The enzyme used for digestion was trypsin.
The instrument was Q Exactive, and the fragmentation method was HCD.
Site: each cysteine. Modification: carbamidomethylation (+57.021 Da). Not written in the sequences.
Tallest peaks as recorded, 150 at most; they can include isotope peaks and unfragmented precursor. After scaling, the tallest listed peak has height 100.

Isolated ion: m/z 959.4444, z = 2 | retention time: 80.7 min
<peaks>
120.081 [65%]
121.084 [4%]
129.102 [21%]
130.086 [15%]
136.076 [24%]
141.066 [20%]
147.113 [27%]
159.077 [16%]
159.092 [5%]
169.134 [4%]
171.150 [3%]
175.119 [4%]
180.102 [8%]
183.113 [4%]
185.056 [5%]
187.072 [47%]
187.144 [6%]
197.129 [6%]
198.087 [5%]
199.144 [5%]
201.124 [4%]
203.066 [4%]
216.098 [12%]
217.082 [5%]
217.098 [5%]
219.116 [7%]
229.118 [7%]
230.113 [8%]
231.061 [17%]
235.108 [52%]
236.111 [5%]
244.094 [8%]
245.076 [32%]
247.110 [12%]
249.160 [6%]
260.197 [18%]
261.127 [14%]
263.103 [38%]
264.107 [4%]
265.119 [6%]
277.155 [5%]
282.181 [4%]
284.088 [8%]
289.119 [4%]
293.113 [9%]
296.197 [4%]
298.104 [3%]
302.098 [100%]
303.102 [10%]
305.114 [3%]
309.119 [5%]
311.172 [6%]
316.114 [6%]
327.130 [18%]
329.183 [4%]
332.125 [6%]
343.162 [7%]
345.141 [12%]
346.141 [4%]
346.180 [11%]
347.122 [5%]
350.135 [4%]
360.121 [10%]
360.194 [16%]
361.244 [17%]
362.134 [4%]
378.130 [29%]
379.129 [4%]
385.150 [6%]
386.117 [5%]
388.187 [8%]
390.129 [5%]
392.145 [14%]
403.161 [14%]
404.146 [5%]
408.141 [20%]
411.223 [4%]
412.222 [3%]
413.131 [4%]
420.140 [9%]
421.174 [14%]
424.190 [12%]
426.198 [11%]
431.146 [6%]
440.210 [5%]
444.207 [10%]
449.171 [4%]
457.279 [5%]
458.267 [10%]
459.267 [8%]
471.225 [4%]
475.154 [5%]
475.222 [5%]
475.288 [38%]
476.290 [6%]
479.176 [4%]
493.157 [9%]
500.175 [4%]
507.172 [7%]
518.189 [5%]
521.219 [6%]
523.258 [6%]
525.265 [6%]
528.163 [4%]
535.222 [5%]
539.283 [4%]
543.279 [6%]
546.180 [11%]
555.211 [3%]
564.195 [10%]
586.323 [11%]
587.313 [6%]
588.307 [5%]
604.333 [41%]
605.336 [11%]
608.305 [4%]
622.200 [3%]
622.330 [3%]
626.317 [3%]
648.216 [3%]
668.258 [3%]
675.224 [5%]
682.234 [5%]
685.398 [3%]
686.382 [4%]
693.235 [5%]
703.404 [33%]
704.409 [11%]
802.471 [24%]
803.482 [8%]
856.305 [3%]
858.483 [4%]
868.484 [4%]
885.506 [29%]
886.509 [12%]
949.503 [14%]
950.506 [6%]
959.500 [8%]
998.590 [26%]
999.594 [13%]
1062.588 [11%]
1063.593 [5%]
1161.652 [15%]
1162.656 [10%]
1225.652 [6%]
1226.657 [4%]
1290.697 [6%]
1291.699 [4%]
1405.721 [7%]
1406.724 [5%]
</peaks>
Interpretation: ADDFDEYLM[Oxidation]VVENTIK
Confidence in the match: 99%
Could also be: none
Formula: C84H128N18O31S | Intensity explained: 78% | Bonds covered: 14 of 15 | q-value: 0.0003 | Observed mass: 1916.874 Da
Peak labels:
147.113,y(1)
260.197,y(2)
361.244,y(3)
475.288,y(4)
604.333,y(5)
703.404,y(6)
802.471,y(7)
949.503,y(8)
1062.588,y(9)
1225.652,y(10)
187.072,b(2)
302.098,b(3)
449.171,b(4)
564.195,b(5)
693.235,b(6)
856.305,b(7)
129.102,y(1)-H2O
130.086,y(1)-NH3
457.279,y(4)-H2O
586.323,y(5)-H2O
885.506,y(8)-CH4SO
998.590,y(9)-CH4SO
1161.652,y(10)-CH4SO
1290.697,y(11)-CH4SO
1405.721,y(12)-CH4SO
284.088,b(3)-H2O
546.180,b(5)-H2O
675.224,b(6)-H2O
159.077,a(2)
421.174,a(4)
171.150,internal VV-CO
198.087,internal NT-H2O
199.144,internal VV
201.124,internal VE-CO
203.066,internal DD-CO
216.098,internal NT
217.082,internal DE-CO
219.116,internal M[Oxidation]V-CO
229.118,internal VE
231.061,internal DD
235.108,internal DF-CO
244.094,internal EN
245.076,internal DE
247.110,internal M[Oxidation]V
249.160,internal YL-CO
261.127,internal LM[Oxidation]
263.103,internal DF
265.119,internal EY-CO
277.155,internal YL
293.113,internal EY
311.172,internal NTI-H2O
327.130,internal ENT-H2O
329.183,internal NTI
343.162,internal VEN
345.141,internal ENT
346.180,internal M[Oxidation]VV
360.194,internal LM[Oxidation]V
378.130,internal DDF
390.129,internal DEY-H2O
392.145,internal FDE
408.141,internal DEY
424.190,internal YLM[Oxidation]
444.207,internal VENT
459.267,internal LM[Oxidation]VV
475.222,internal M[Oxidation]VVE
493.157,internal DDFD
507.172,internal DFDE
523.258,internal YLM[Oxidation]V
555.211,internal FDEY
120.081,immonium F
136.076,immonium Y
121.084,immonium F iso1
236.111,internal DF-CO iso1
264.107,internal DF iso1
303.102,b(3) iso1
346.141,internal ENT iso1
476.290,y(4) iso1
605.336,y(5) iso1
704.409,y(6) iso1
886.509,y(8)-CH4SO iso1
950.506,y(8) iso1
999.594,y(9)-CH4SO iso1
1063.593,y(9) iso1
1162.656,y(10)-CH4SO iso1
1226.657,y(10) iso1
1291.699,y(11)-CH4SO iso1
1406.724,y(12)-CH4SO iso1